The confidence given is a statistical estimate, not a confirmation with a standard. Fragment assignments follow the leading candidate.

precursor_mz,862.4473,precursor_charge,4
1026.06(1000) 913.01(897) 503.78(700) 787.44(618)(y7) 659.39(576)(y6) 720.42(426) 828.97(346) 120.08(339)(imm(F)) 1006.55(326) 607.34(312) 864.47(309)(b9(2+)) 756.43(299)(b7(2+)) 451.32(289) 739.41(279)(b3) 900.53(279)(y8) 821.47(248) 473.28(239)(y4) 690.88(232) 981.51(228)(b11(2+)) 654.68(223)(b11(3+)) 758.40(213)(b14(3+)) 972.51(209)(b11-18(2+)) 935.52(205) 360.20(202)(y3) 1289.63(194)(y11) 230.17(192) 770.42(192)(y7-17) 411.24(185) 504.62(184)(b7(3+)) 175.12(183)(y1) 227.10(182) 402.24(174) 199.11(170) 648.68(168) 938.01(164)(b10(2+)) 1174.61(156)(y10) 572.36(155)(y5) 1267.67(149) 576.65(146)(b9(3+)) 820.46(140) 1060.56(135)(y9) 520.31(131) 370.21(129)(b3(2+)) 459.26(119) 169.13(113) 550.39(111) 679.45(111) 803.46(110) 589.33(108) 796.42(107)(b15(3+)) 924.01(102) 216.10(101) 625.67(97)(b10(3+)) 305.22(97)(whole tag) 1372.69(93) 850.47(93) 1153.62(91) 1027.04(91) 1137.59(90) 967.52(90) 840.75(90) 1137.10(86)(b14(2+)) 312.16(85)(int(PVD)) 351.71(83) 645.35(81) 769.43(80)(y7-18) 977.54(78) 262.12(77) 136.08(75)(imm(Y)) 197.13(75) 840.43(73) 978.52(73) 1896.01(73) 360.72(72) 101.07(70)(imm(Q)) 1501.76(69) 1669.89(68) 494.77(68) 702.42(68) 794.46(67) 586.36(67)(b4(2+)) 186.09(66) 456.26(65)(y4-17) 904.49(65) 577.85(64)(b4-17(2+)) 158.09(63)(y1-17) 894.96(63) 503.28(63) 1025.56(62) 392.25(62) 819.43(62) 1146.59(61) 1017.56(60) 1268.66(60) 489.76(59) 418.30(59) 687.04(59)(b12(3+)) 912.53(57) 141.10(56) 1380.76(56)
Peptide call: [TMTpro]-RYDK[TMTpro]PQDSEFSPVDNC[Carbamidomethyl]LQSVLGQR
Certainty: very high, 99%
Lower-ranked matches: none
Matched intensity: 40%; Cleavages seen: 17 of 23; Protein: Striatin-interacting proteins 2 (Strip2, Q8C9H6); Protein's organism: Mus musculus; Observed mass: 3445.760 Da; Stretches of unproven order: R1-D3, P5-D7, S8-E9, G22-Q23

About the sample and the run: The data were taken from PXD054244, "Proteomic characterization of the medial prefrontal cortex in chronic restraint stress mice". Biological source: Mus musculus. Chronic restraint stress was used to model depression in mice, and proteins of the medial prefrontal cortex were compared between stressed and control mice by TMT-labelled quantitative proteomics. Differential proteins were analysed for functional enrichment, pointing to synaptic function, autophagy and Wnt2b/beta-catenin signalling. Sample conditions: material: medial prefrontal cortex. The enzyme used for digestion was trypsin. Instrument: Orbitrap Fusion Lumos.